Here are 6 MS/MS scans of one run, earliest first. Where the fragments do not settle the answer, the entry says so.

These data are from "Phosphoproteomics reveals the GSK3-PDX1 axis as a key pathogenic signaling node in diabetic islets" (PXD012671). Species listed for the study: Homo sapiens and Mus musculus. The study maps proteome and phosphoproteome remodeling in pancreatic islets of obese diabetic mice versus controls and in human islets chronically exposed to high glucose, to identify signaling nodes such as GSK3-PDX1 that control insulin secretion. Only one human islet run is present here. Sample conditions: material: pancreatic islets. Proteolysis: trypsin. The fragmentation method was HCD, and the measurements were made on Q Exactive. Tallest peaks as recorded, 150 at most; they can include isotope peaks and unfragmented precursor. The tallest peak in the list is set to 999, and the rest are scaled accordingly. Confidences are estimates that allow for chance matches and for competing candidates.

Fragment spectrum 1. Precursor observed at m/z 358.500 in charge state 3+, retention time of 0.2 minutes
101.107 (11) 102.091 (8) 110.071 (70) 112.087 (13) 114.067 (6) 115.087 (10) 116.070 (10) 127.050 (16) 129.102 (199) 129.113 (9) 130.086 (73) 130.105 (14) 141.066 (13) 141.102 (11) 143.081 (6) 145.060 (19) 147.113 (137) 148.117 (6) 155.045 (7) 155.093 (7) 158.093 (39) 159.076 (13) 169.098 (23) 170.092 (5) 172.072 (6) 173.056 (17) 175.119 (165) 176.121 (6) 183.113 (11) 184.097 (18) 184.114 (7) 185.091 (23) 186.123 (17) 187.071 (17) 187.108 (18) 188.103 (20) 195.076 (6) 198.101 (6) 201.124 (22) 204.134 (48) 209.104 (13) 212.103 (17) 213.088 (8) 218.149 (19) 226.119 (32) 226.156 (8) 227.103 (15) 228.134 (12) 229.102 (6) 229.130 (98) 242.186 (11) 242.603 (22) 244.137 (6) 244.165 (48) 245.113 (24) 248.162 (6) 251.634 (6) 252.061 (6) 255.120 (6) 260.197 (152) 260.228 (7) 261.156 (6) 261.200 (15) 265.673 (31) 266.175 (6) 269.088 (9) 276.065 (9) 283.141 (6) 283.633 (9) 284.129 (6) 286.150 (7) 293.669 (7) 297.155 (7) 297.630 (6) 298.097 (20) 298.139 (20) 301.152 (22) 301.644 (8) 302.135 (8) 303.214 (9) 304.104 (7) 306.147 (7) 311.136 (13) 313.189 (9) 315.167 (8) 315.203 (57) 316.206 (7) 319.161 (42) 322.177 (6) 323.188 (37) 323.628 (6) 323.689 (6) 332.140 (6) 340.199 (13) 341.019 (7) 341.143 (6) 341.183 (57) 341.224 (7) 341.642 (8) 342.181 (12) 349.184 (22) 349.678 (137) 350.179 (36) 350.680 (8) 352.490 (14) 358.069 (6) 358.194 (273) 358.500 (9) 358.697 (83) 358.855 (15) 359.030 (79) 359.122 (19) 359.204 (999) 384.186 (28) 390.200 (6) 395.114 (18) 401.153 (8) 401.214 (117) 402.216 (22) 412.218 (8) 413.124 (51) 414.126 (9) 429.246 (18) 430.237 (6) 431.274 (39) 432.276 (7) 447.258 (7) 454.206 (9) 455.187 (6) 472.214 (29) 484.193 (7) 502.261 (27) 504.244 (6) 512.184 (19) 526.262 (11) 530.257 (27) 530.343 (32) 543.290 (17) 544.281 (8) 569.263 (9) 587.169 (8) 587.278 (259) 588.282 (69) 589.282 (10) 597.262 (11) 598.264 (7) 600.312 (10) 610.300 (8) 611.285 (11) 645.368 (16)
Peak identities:
  129.102 y1-H2O
  147.113 y1
  130.086 y1-NH3
  110.071 Imm-H
  413.124 b3
  204.134 y2
  319.161 y3
  301.152 y3-H2O
  298.097 b2
  429.246 y4-H2O
  395.114 b3-H2O
  187.108 y2-NH3
  543.290 y5-H2O
  186.123 y2-H2O
  352.490 precursor-NH3+++
  130.105 y1-H2O isotope
  101.107 Imm-K
  414.126 b3 isotope
  302.135 y3-NH3
  447.258 y4
  148.117 y1 isotope
  322.177 y6-NH3++
Candidate: HC[Carbamidomethyl]DVNKDGK via the M+1 peak
Match probability: 99%
Explained intensity: 17%
Precursor neutral mass: 1072.478 Da (M+1 peak)

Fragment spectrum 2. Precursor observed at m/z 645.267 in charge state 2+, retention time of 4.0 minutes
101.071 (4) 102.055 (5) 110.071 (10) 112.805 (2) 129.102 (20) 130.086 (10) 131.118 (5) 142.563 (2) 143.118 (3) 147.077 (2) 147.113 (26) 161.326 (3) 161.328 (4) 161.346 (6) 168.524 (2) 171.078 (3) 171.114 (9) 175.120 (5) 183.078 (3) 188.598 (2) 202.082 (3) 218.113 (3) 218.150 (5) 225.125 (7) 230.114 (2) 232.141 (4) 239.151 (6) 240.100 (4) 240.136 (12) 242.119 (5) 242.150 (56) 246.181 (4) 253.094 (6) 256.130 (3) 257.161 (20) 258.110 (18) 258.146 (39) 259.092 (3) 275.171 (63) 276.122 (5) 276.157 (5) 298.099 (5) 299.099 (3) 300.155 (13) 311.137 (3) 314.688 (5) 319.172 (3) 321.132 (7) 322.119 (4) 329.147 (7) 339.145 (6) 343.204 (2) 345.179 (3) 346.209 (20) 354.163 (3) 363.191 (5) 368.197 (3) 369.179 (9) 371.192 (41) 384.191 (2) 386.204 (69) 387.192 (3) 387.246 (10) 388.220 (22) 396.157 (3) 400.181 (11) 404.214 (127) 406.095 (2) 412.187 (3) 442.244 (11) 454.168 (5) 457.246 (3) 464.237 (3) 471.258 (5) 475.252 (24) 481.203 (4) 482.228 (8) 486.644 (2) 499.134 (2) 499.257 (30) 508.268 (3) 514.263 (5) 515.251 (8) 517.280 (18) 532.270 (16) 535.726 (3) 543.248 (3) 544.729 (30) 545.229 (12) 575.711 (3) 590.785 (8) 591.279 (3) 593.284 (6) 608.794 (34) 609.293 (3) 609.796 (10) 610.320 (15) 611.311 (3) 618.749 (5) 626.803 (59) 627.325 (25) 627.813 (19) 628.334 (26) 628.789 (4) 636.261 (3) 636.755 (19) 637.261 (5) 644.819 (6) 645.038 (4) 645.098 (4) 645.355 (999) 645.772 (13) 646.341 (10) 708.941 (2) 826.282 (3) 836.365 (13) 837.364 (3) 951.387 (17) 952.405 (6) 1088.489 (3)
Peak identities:
  258.146 y2-H2O
  544.729 y10++
  147.113 y1
  129.102 y1-H2O
  636.755 precursor-NH3++
  951.387 y9
  836.365 y8
  545.229 y10++ isotope
  110.071 Imm-H
  130.086 y1-NH3
  321.132 b3-H2O
  339.145 b3
  593.284 y5
  363.191 y3
  454.168 b4
  276.157 y2
  102.055 Imm-E
  637.261 precursor-NH3++ isotope
  322.119 b3-NH3
  202.082 b2
  535.726 y10-H2O++
  464.237 y4
  826.282 b8
  636.261 precursor-H2O++
  345.179 y3-H2O
  837.364 y8 isotope
Candidate: SNHDGADETSEK
Match probability: 99%
Explained intensity: 11%
Precursor neutral mass: 1288.519 Da
Specificity: one end was not made by the enzyme

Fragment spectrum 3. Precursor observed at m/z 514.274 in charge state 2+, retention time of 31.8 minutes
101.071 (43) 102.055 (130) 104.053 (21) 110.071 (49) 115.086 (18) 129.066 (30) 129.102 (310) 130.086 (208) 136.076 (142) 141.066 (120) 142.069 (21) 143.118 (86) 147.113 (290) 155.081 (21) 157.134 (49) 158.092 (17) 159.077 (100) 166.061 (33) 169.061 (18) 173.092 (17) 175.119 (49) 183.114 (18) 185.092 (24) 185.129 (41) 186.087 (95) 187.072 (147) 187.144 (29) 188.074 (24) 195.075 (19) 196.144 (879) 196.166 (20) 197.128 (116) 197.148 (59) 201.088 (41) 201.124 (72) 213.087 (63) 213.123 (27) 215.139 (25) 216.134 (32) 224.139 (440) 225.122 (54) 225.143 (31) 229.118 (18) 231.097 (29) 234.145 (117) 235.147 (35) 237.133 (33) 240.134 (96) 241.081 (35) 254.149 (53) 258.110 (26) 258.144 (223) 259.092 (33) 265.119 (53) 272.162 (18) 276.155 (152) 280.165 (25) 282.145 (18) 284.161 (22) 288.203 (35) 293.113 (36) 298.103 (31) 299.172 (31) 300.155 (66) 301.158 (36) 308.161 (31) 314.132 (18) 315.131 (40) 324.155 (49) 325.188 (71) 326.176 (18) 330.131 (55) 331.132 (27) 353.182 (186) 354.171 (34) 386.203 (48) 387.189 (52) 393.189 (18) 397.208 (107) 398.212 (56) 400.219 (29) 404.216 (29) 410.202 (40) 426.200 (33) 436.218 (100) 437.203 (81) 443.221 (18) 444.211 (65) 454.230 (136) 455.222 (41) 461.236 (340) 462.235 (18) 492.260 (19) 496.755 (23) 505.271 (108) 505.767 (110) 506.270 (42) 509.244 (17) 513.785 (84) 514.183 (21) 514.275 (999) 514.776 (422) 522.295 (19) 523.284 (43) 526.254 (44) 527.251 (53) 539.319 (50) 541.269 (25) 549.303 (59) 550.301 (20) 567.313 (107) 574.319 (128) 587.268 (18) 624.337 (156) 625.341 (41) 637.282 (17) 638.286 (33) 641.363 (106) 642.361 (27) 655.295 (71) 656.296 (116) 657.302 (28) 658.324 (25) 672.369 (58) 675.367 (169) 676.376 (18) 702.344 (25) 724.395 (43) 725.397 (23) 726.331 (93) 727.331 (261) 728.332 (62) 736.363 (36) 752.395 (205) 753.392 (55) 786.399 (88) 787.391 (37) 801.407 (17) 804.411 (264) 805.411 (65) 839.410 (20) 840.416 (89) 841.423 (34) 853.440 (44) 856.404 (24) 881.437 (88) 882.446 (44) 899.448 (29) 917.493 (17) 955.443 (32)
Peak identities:
  514.275 precursor++
  224.139 b2-H2O
  514.776 precursor++ isotope
  461.236 y4
  129.102 y1-H2O
  147.113 y1
  258.144 y2-H2O
  130.086 y1-NH3
  752.395 b7
  353.182 b3
  675.367 y6
  624.337 b6
  276.155 y2
  454.230 b4
  102.055 Imm-E
  574.319 y5
  197.128 internal-TL-H2O
  505.767 precursor-NH3++
  505.271 precursor-H2O++
  567.313 b5
  436.218 b4-H2O
  186.087 internal-GQ
  786.399 y7
  881.437 b8
  437.203 b4-NH3
  325.188 a3
  444.211 y4-NH3
  213.087 internal-E[Dehydrated]T
  549.303 b5-H2O
  753.392 b7 isotope
  225.122 b2-NH3
  254.149 internal-TLG-H2O
  387.189 y3-NH3
  539.319 a5
  386.203 y3-H2O
  853.440 a8
  882.446 b8 isotope
  724.395 a7
  101.071 a1
  506.270 precursor-NH3++ isotope
  625.341 b6 isotope
  315.131 internal-GQE
  299.172 internal-LGQ
  225.143 b2-H2O isotope
  187.144 internal-TL-CO
  400.219 internal-TLGQ
  404.216 y3
  258.110 internal-QE
  215.139 internal-TL
  185.092 internal-E[Dehydrated]T-CO
  725.397 a7 isotope
  550.301 b5-H2O isotope
  195.075 internal-E[Dehydrated]T-H2O
  443.221 y4-H2O
  462.235 y4 isotope
  676.376 y6 isotope
  272.162 internal-TLG
  158.092 internal-GQ-CO
Candidate: QLE[Dehydrated]TLGQEK
Match probability: 25%
Could also be: something else [75%]
Precursor neutral mass: 1026.533 Da

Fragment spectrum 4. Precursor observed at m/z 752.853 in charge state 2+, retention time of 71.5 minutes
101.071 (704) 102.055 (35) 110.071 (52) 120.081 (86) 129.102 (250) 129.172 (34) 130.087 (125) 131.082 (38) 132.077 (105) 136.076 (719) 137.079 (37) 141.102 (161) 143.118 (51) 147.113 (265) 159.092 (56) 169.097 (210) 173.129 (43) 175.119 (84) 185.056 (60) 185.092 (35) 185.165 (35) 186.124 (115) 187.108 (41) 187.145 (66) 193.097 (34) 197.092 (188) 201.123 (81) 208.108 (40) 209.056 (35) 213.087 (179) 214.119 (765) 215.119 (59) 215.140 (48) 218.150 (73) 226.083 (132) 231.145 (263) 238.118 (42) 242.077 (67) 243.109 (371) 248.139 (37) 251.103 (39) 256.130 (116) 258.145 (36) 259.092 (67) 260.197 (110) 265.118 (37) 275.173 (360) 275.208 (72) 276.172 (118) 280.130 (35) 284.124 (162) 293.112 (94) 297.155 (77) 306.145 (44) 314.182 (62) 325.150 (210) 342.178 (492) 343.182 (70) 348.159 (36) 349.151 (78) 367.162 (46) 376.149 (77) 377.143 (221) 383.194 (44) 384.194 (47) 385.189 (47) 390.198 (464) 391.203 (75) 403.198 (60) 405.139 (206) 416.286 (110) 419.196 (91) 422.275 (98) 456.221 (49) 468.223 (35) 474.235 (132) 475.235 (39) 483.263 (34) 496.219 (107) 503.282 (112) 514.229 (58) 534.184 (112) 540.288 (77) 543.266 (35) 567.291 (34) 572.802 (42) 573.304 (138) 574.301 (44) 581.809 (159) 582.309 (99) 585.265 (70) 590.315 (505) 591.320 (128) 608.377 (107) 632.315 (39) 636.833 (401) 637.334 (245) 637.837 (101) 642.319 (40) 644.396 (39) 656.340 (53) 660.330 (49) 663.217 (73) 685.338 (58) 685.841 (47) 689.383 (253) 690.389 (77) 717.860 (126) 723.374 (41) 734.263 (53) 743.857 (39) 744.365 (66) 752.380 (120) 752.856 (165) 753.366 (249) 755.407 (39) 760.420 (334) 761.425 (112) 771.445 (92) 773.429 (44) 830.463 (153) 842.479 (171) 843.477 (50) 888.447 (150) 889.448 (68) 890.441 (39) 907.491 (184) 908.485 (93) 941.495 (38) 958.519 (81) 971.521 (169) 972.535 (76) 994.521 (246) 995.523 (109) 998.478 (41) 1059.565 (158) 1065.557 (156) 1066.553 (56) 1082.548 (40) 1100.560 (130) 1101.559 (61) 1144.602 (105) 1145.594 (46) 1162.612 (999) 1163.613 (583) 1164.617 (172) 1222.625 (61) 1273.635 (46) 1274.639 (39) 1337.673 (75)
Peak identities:
  136.076 Imm-Y
  147.113 y1
  129.102 y1-H2O
  377.143 a4
  405.139 b4
  842.479 y7
  971.521 y8
  752.856 precursor++
  1100.560 y9
  130.087 y1-NH3
  534.184 b5
  608.377 y5
  422.275 y3
  771.445 y6
  120.081 Imm-F
  275.208 y2
  242.077 b3
  1101.559 y9 isotope
  185.056 b2
  734.263 b7
  843.477 y7 isotope
  1082.548 y9-H2O
  632.315 y10++
  137.079 Imm-Y isotope
  102.055 Imm-E
Candidate: SN[Ammonia-loss]GYEEAYSVFKK
Match probability: 70%
Could also be: something else [30%]
Precursor neutral mass: 1503.691 Da

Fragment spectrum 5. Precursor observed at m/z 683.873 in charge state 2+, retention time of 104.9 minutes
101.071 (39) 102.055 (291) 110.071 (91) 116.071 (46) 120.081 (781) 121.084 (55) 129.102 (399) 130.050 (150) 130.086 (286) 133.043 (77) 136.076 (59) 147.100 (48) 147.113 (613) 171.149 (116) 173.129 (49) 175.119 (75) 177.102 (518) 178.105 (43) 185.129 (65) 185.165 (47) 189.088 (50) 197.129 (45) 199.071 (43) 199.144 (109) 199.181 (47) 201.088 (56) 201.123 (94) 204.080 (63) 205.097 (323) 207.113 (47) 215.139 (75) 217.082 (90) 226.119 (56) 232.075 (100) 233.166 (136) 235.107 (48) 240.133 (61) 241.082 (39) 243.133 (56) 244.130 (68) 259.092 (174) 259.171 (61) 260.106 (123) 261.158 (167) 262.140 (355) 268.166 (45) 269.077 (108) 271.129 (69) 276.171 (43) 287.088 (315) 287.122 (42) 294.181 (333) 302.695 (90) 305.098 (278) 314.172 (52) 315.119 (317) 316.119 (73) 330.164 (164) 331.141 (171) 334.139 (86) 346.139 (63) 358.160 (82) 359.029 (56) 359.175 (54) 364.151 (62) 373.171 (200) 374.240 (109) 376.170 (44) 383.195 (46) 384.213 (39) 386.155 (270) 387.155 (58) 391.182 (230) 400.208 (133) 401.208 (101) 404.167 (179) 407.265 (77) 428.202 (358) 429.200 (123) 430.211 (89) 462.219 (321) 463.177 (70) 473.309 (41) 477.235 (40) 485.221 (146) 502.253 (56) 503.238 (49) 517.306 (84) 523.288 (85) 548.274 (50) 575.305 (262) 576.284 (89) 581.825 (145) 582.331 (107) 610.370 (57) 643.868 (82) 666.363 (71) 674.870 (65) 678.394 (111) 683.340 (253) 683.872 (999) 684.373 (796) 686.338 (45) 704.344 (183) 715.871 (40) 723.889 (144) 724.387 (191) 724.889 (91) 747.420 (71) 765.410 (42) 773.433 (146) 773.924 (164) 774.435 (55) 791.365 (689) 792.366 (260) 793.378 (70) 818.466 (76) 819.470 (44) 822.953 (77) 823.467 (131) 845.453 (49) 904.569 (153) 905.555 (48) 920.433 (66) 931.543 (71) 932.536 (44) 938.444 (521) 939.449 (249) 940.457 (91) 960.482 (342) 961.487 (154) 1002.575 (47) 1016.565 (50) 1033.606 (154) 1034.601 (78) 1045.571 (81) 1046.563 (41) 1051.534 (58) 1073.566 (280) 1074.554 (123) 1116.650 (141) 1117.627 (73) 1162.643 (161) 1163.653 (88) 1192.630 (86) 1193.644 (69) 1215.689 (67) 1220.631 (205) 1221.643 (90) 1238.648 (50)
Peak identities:
  120.081 Imm-F
  147.113 y1
  129.102 y1-H2O
  130.086 y1-NH3
  818.466 y7
  1117.627 y10
  931.543 y8
  674.870 precursor-NH3++
  346.139 b3-H2O
  364.151 b3
  121.084 Imm-F isotope
  548.274 b5
  819.470 y7 isotope
Candidate: TFDALLDSLSRK via the M+1 peak
Match probability: 30%
Could also be: something else [70%]
Precursor neutral mass: 1365.731 Da (M+1 peak)

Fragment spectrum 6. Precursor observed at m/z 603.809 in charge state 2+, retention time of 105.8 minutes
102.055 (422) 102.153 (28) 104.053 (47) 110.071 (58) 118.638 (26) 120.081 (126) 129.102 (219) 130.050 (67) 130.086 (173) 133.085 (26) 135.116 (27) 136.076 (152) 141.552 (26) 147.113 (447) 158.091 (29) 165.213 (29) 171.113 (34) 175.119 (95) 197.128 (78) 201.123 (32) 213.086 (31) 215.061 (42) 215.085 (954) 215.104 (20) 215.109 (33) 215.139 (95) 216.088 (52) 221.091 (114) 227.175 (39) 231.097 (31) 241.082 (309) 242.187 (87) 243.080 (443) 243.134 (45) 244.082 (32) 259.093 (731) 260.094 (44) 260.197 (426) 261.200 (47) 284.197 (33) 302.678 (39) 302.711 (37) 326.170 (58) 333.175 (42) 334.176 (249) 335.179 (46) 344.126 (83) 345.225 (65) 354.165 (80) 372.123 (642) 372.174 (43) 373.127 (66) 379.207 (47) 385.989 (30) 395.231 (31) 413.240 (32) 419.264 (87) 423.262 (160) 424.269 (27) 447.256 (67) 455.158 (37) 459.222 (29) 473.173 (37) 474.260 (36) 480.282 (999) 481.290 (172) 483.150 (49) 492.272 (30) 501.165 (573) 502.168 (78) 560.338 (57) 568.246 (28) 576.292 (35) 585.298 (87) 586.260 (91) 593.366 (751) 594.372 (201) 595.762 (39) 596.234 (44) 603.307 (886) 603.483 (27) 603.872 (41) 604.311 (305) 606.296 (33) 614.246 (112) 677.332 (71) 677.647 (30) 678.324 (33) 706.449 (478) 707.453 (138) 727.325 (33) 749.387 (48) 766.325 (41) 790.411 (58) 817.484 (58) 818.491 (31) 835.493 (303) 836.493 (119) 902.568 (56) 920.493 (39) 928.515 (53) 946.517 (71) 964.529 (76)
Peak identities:
  480.282 y4
  215.085 a2
  593.366 y5
  259.093 internal-EE
  372.123 b3
  501.165 b4
  706.449 y6
  147.113 y1
  243.080 b2
  260.197 y2
  102.055 Imm-E
  241.082 internal-EE-H2O
  835.493 y7
  334.176 internal-LGY
  129.102 y1-H2O
  594.372 y5 isotope
  130.086 y1-NH3
  481.290 y4 isotope
  423.262 y3
  136.076 Imm-Y
  707.453 y6 isotope
  836.493 y7 isotope
  221.091 internal-GY
  614.246 b5
  215.139 internal-EI-CO
  242.187 y2-H2O
  344.126 a3
  354.165 internal-EEI-H2O
  502.168 b4 isotope
  964.529 y8
  946.517 y8-H2O
  373.127 b3 isotope
  817.484 y7-H2O
  483.150 b4-H2O
  261.200 y2 isotope
  335.179 internal-LGY isotope
  243.134 internal-EI
  260.094 internal-EE isotope
  596.234 b5-H2O
  372.174 internal-EEI
  227.175 internal-IL
  473.173 a4
  474.260 y8-NH3++
  171.113 internal-LG
  284.197 internal-ILG
  244.082 b2 isotope
  413.240 internal-EILG
  818.491 y7-H2O isotope
  231.097 internal-EE-CO
  424.269 y3 isotope
Candidate: C[Pyro-carbamidomethyl]VEEILGYLK
Match probability: 75%
Could also be: something else [25%]
Precursor neutral mass: 1205.603 Da